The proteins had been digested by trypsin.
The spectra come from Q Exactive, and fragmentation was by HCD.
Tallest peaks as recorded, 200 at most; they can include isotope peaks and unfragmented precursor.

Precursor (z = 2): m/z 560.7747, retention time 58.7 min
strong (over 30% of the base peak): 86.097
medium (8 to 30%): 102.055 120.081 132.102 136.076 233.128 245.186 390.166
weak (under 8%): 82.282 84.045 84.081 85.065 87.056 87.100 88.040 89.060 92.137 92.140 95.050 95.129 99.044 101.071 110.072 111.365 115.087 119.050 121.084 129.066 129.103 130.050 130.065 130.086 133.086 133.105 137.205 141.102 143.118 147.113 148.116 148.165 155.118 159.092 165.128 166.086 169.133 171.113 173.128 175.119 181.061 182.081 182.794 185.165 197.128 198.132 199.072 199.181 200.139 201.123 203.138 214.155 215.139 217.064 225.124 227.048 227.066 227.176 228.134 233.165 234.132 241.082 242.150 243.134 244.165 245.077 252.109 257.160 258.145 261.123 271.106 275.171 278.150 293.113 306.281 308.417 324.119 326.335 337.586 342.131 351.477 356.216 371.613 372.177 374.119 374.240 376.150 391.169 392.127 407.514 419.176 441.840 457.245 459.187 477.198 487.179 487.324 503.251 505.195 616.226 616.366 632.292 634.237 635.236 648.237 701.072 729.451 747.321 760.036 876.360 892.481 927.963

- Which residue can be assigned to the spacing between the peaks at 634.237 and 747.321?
  With a residue mass of 113.084, leucine or isoleucine (L/I) matches the gap of 113.084.

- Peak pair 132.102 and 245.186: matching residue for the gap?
  The gap is 113.084, which matches leucine or isoleucine (L/I), residue mass 113.084.

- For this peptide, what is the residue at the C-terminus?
  Residue: leucine or isoleucine (L/I).

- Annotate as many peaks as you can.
  84.045 immonium E-18, 86.097 immonium L/I, 87.100 immonium L/I+i, 88.040 immonium D, 102.055 a1, 132.102 y1, 133.105 y1+i, 136.076 immonium Y, 215.139 internal EL-28, 225.124 internal EL-18, 227.066 b2-18, 227.176 y2-18, 233.128 internal PY-28, 234.132 internal PY-28+i, 243.134 internal EL, 245.077 b2, 245.186 y2, 261.123 internal PY, 293.113 internal YE, 324.119 b3-18, 342.131 b3, 356.216 y3-18, 372.177 internal ELE, 376.150 internal DPY, 390.166 internal PYE, 391.169 internal PYE+i, 477.198 a4, 487.179 b4-18, 503.251 internal PYEL, 505.195 b4, 616.226 b5-18, 632.292 internal PYELE, 634.237 b5, 635.236 b5+i, 747.321 b6, 876.360 b7

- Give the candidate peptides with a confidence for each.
  EDPYELELL
Reliability: secure, 99%

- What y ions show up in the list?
  y1 and y2.